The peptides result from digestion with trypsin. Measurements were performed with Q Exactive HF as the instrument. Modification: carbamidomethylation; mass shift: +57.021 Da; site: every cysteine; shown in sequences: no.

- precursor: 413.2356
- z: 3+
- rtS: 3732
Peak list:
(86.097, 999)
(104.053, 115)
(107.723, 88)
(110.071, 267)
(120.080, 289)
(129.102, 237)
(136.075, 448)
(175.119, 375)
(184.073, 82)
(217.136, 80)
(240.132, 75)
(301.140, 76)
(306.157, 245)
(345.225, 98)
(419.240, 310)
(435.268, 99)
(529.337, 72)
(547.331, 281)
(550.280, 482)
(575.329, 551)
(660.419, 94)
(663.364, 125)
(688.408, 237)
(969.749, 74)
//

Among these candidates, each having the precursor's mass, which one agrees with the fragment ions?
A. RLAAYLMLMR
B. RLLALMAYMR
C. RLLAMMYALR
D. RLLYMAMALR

Chosen: A (RLAAYLMLMR). Matched b and y ion counts: 7 for A, 2 for B, 1 for C and 1 for D.

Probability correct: 0.99
Fragment annotation:
86.097: imm(L/I)
104.053: imm(M)
136.075: imm(Y)
175.119: y1
306.157: y2
419.240: y3
547.331: a5
550.280: y4
575.329: b5
660.419: a6
663.364: y5
688.408: b6